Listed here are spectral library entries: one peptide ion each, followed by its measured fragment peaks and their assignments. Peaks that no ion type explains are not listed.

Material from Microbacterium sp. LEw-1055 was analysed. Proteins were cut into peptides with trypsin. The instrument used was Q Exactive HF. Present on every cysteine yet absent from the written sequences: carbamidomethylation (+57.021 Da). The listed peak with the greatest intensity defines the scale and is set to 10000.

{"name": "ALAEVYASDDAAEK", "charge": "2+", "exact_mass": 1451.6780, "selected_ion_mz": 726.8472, "mz": [129.102, 130.086, 136.076, 157.133, 185.128, 201.087, 256.164, 276.157, 300.155, 347.192, 389.133, 418.228, 735.314, 806.348, 969.418], "relInt": [2135, 941, 1198, 8877, 10000, 6880, 4565, 1223, 2233, 1105, 778, 1030, 1207, 1294, 4526], "label": ["y1-H2O", "y1-NH3", "Imm-Y", "a2", "b2", "AE internal", "b3", "y2", "AEV internal", "y3", "ASDD internal", "y4", "y7", "y8", "y9"]}
Confidence in the match: 99%

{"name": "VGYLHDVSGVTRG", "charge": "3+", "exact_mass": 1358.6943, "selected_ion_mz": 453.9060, "mz": [110.072, 129.102, 136.076, 157.098, 187.108, 193.098, 221.091, 251.150, 253.093, 316.162, 333.189, 366.175, 432.260, 489.280, 576.310, 675.381, 790.403, 927.461], "relInt": [10000, 2423, 3938, 1229, 472, 2510, 1158, 1278, 2712, 485, 664, 482, 438, 1274, 2319, 2546, 4050, 1499], "label": ["Imm-H", "a2", "Imm-Y", "b2", "VS internal", "GY-CO internal", "GY internal", "LH internal", "HD internal", "y3-NH3", "y3", "LHD internal", "y4", "y5", "y6", "y7", "y8", "y9"]}
Confidence in the match: 99%

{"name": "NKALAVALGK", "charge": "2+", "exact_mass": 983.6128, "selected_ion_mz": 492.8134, "mz": [72.081, 84.081, 86.097, 129.102, 130.086, 147.113, 185.130, 186.125, 204.134, 226.119, 243.145, 256.165, 296.170, 314.184, 317.217, 355.235, 388.257, 487.328, 558.357, 671.448, 742.484], "relInt": [2729, 5015, 2727, 10000, 1355, 1328, 452, 710, 2710, 1962, 784, 528, 445, 798, 800, 625, 1519, 440, 477, 456, 1664], "label": ["Imm-V", "Imm-K-NH3", "Imm-L/I", "y1-H2O", "y1-NH3", "y1", "AL internal", "y2-H2O", "y2", "b2-NH3", "b2", "ALA internal", "b3-H2O", "b3", "y3", "ALAV internal", "y4", "y5", "y6", "y7", "y8"]}
Confidence in the match: 99%

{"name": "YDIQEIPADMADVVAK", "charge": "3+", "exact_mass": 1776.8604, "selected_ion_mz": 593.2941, "mz": [129.102, 130.086, 136.076, 141.102, 147.113, 169.097, 201.123, 218.149, 229.117, 242.150, 258.109, 279.097, 284.124, 286.140, 317.219, 318.114, 371.194, 392.181, 416.287, 520.242, 531.314, 602.353, 649.282, 848.410, 919.445, 1016.513], "relInt": [4885, 1884, 10000, 8833, 4736, 4304, 1841, 7515, 1990, 5625, 8965, 5879, 9175, 1841, 2534, 2551, 4170, 2261, 1725, 2147, 2274, 4922, 6533, 5391, 2473, 2196], "label": ["y1-H2O", "y1-NH3", "Imm-Y", "PA-CO internal", "y1", "PA internal", "y2-NH3", "y2", "DI internal", "IQ internal", "QE internal", "b2", "PAD internal", "ADV internal", "y3", "ADM internal", "IQE internal", "b3", "y4", "b4", "y5", "y6", "b5", "y8", "y9", "y10"]}
Confidence in the match: 99%

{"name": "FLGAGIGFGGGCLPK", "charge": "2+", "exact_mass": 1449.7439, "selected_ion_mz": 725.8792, "mz": [120.081, 129.102, 130.086, 147.112, 226.153, 233.165, 244.164, 261.160, 318.181, 332.102, 688.339, 835.411, 892.432, 1062.536, 1190.588], "relInt": [10000, 1436, 422, 748, 761, 6528, 3083, 2157, 3611, 383, 1536, 533, 4055, 1647, 748], "label": ["Imm-F", "y1-H2O", "y1-NH3", "y1", "y2-H2O", "a2", "y2", "b2", "b3", "GGGC internal", "y7", "y8", "y9", "y11", "y13"]}
Confidence in the match: 99%